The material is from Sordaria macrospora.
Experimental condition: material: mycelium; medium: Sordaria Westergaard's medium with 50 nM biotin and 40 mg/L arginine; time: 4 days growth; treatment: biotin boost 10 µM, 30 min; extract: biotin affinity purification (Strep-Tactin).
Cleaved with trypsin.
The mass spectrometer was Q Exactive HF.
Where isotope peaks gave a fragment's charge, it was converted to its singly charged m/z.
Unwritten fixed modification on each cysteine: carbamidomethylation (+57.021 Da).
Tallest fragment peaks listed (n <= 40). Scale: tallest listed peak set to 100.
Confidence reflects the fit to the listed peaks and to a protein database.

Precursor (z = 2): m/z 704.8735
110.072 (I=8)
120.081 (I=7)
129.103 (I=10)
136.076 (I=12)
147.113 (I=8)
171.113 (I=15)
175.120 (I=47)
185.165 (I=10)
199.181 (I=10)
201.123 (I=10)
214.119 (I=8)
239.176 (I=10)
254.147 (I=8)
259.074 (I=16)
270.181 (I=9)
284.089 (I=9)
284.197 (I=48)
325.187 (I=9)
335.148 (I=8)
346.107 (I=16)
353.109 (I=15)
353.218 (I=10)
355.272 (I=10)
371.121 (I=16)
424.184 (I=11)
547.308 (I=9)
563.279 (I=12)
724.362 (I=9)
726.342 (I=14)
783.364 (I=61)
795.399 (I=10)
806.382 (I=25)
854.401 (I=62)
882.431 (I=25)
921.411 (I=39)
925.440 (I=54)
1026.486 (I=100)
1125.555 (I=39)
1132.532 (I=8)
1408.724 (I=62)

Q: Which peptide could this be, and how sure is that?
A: IGIVTAAGYTTADR
Match confidence: near certain

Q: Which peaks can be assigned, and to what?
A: 1026.486 (y10); 854.401 (y8); 783.364 (y7); 925.440 (y9); 284.197 (b3); 175.120 (y1); 1125.555 (y11); 171.113 (b2); 726.342 (y6); 136.076 (imm(Y)); 563.279 (y5); 201.123 (int. VT); 270.181 (int. GIV)

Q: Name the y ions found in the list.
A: y1, y5, y6, y7, y8, y9, y10 and y11.

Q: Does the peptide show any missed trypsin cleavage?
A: None present.